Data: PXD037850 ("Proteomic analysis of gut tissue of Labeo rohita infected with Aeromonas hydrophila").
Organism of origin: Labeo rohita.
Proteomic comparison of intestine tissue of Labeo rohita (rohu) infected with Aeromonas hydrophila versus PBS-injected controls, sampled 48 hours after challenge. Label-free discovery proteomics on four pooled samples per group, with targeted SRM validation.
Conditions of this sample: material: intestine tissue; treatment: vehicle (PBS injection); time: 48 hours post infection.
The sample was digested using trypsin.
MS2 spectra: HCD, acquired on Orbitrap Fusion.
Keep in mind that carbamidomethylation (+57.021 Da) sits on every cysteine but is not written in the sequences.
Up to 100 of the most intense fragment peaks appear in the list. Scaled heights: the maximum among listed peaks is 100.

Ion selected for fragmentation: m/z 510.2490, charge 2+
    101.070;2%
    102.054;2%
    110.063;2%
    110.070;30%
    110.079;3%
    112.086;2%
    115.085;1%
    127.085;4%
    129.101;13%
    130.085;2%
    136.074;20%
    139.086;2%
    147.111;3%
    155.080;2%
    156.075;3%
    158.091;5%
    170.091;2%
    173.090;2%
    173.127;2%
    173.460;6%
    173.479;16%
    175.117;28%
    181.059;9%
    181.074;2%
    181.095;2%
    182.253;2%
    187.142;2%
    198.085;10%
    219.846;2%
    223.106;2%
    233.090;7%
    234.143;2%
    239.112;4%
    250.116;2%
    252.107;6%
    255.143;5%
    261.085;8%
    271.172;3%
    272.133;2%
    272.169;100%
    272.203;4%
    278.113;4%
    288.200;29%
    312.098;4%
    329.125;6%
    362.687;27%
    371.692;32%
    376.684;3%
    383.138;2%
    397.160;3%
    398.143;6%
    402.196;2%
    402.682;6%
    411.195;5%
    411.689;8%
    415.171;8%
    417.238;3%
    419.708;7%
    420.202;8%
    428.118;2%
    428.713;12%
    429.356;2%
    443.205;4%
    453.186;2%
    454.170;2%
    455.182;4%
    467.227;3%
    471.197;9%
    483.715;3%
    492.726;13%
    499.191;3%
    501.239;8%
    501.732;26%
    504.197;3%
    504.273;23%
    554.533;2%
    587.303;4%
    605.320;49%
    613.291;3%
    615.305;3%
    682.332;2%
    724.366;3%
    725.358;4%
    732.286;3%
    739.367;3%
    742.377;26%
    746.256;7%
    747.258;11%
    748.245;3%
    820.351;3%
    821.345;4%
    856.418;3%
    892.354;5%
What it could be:
1. YNHTSEIR | 99%
Modified residues: none
Chemical formula: C43H66N14O15
Monoisotopic mass: 1018.4832 Da
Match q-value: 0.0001
Protein's organism: Labeo rohita
Precursor neutral mass: 1018.483 Da
Order taken from the database: none
Matched peaks:
y1 +R	175.117
y2 +I	288.200
y3 +E	417.238
y4 +S	504.273
y5 +T	605.320
y6 +H	742.377
y6^2	371.692
y7 +N	856.418
y7^2	428.713
b2 +YN	278.113
b3 +H	415.171
b6 +TSE	732.286
y1-NH3	158.091
y2-NH3	271.172
y6-H2O	724.366
y6-NH3	725.358
y6-H2O^2	362.687
y7-H2O^2	419.708
y7-NH3^2	420.202
b2-NH3	261.085
b3-H2O	397.160
b3-NH3	398.143
b4-NH3	499.191
a2	250.116
precursor-H2O^2	501.239
precursor-NH3^2	501.732
internal-HT	239.112
internal-NH	252.107
internal-HTSE	455.182
immonium E	102.054
immonium H	110.070
immonium R-NH3	112.086
immonium Y	136.074